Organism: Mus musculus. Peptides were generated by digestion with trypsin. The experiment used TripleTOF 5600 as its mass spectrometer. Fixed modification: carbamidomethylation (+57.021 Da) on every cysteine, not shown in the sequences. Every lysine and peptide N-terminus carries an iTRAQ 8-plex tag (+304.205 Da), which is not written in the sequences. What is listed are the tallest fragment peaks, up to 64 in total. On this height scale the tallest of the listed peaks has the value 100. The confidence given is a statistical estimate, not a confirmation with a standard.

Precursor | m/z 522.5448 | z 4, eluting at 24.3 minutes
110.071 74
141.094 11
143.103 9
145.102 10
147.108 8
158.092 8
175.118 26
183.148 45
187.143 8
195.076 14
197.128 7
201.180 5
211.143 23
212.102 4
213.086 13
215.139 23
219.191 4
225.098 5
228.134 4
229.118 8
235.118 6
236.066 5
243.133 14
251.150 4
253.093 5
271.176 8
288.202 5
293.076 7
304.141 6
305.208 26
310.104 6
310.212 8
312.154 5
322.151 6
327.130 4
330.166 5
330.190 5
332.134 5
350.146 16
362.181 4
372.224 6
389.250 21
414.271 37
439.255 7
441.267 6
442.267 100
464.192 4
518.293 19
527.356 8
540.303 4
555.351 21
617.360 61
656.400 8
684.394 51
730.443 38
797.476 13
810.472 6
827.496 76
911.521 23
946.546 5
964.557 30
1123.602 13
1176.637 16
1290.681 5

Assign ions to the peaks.
| m/z | ion |
|---|---|
| 175.118 | y1 |
| 288.202 | y2 |
| 389.250 | y3 |
| 518.293 | y4 |
| 617.360 | y5 |
| 730.443 | y6 |
| 827.496 | y7 |
| 964.557 | y8 |
| 540.303 | y9^2 |
| 1176.637 | y10 |
| 1290.681 | y11 |
| 442.267 | b1 |
| 555.351 | b2 |
| 684.394 | b3 |
| 797.476 | b4 |
| 911.521 | b5 |
| 1123.602 | b7 |
| 158.092 | y1-NH3 |
| 271.176 | y2-NH3 |
| 372.224 | y3-NH3 |
| 810.472 | y7-NH3 |
| 946.546 | y8-H2O |
| 414.271 | a1 |
| 527.356 | a2 |
| 656.400 | a3 |
| 183.148 | internal-PI-CO |
| 187.143 | internal-TL-CO |
| 197.128 | internal-TL-H2O |
| 211.143 | internal-PI |
| 212.102 | internal-NP |
| 213.086 | internal-PD |
| 215.139 | internal-TL |
| 225.098 | internal-DH-CO |
| 228.134 | internal-IN |
| 229.118 | internal-VE |
| 235.118 | internal-HP |
| 243.133 | internal-LE |
| 253.093 | internal-DH |
| 310.212 | internal-PIV |
| 312.154 | internal-VET-H2O |
| 327.130 | internal-NPD |
| 330.166 | internal-VET |
| 350.146 | internal-PDH |
| 439.255 | internal-PIVE |
| 110.071 | imm. H |

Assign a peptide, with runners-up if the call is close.
HLEINPDHPIVETLR
ID confidence: 0.99

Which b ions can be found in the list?
b1, b2, b3, b4, b5 and b7.

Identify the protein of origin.
Heat shock protein HSP 90-beta (Hsp90ab1, P11499), residues 625 to 639.

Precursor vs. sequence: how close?
Computed m/z 522.5442, giving +1.1 ppm error.

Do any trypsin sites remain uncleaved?
No missed cleavages.